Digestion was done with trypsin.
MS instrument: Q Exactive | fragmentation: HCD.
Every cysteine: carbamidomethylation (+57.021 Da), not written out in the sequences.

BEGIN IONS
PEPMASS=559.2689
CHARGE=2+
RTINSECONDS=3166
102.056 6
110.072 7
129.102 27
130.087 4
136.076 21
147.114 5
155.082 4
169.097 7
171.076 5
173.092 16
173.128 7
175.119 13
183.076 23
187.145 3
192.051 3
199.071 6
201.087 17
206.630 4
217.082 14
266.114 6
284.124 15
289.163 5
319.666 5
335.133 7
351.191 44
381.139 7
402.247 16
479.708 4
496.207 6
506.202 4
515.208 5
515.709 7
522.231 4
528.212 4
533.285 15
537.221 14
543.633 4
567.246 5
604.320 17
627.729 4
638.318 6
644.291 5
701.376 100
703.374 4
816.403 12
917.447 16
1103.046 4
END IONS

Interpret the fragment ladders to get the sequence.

Precursor m/z 559.2689, charge 2+, neutral mass 1116.523 Da.

The y series goes from the C-terminus, and its starting value is water plus a proton (19.018):
y1 175.119: +156.101 = R
y2 289.163: +114.044 = N
y3 402.247: +113.084 = L/I
y4 533.285: +131.038 = M
y5 604.320: +71.035 = A
y6 701.376: +97.056 = P
y7 816.403: +115.027 = D
y8 917.447: +101.044 = T
What remains between the final y ion and the whole peptide (MH+)? 200.08 = perhaps A + E (order unknown)

Together the steps give [gap 200.08]TDPAMLNR, with each open stretch written as its mass. Leu and Ile weigh the same, so both are written L.

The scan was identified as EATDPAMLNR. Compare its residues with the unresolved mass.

- EA: calculated 200.080, observed 200.08
Peptide mass: 1116.523 Da (calculated).

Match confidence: 99%
Peaks accounted for:
* 175.12 = y1
* 289.16 = y2
* 402.25 = y3
* 533.29 = y4
* 604.32 = y5
* 701.38 = y6
* 351.19 = y6²⁺
* 816.40 = y7
* 917.45 = y8
* 201.09 = b2
* 183.08 = b2-H2O
* 284.12 = b3-H2O
* 496.21 = b5-H2O
* 567.25 = b6-H2O
* 102.06 = a1
* 173.09 = a2
* 169.10 = internal PA
* 199.07 = internal TD-H2O
* 217.08 = internal TD